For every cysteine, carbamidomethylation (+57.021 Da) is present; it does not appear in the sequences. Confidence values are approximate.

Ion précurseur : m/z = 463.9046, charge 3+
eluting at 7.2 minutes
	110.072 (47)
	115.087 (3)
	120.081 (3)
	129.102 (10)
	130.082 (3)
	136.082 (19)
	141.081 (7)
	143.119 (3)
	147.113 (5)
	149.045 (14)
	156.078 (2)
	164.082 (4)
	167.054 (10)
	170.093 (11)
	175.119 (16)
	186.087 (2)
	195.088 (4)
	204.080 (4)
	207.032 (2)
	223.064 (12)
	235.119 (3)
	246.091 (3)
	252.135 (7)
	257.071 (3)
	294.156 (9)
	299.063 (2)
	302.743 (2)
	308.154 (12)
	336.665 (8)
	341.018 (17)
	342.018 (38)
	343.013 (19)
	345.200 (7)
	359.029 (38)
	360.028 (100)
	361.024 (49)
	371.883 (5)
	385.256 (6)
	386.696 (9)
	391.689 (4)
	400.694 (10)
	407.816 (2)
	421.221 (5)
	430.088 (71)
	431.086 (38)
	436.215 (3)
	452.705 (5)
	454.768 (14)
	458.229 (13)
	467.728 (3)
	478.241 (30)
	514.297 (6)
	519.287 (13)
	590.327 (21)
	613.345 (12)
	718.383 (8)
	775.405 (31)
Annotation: 175.119 [y1] | 519.287 [y5] | 590.327 [y6] | 718.383 [y7] | 775.405 [y8] | 164.082 [b1] | 421.221 [b4] | 478.241 [b5] | 308.154 [b6++] | 336.665 [b7++] | 400.694 [b8++] | 436.215 [b9++] | 391.689 [b8-H2O++] | 458.229 [p-NH3+++] | 110.072 [imm H]
Candidate peptides:
- [+26.0157]-HSGIGHGQASSAVR - likely
Measured neutral mass: 1388.692 Da

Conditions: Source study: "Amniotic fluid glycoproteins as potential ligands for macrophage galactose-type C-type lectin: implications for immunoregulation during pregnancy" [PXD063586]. This sample is of Homo sapiens origin. The study tests whether human amniotic fluid glycoproteins bind the macrophage galactose-type C-type lectin (MGL, CLEC10A), a possible immunoregulatory route during pregnancy. Amniotic fluid proteins were isolated by MGL pull-down and by the GalNAc-binding lectins WFL and VVL, and identified by LC-MS/MS. MGL-isolated proteins were also separated by gel into fractions. Experimental condition: material: amniotic fluid. The peptides come from proteins digested with trypsin. The experiment used Orbitrap Exploris 480 as its mass spectrometer.